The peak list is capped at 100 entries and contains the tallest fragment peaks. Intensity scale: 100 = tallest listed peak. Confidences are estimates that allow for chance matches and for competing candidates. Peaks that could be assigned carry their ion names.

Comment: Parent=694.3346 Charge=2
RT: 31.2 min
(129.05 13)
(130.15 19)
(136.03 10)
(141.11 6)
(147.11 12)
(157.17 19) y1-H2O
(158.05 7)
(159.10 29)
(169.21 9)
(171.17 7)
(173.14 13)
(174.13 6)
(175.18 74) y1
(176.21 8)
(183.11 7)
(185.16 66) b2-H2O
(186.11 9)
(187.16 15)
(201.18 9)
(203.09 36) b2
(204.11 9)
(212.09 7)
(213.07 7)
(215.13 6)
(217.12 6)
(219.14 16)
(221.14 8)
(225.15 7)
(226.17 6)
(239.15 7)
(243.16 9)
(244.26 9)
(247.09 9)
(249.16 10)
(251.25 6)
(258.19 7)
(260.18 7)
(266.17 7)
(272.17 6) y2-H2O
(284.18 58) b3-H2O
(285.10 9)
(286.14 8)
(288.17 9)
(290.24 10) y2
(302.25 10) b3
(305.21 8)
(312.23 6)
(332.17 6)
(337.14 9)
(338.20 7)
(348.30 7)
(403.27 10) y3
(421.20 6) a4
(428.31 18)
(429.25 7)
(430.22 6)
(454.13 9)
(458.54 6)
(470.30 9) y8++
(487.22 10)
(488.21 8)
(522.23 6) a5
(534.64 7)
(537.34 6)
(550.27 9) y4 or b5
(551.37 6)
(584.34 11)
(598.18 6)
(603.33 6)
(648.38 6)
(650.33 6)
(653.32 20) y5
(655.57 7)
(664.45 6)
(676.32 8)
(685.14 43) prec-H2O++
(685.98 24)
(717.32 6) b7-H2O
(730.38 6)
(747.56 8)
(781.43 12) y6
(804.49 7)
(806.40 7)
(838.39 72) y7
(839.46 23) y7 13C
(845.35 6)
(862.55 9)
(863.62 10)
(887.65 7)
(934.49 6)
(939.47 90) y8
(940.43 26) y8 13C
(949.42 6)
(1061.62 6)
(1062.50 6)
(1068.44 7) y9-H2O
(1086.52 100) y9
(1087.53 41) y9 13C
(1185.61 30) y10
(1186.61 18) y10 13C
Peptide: TTVFTGQCFIDR
Estimated confidence: 0.99
PTMs: none | Error: -4.0 ppm | Explained intensity: 56% | Protein's organism: Gallus gallus | Observed mass: 1386.655 Da | Residues whose order the peaks leave open: C8-F9

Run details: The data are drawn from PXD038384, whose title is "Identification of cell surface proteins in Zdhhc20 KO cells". Organism of origin: Mus musculus. The sample: material: pancreatic cancer cells; genotype: wild type (parental); extract: cell surface biotinylation enrichment. Digestion: trypsin. Mass spectrometer Orbitrap Fusion Lumos, fragmentation HCD. Low-resolution MS/MS; allow 0.5 m/z on fragment masses.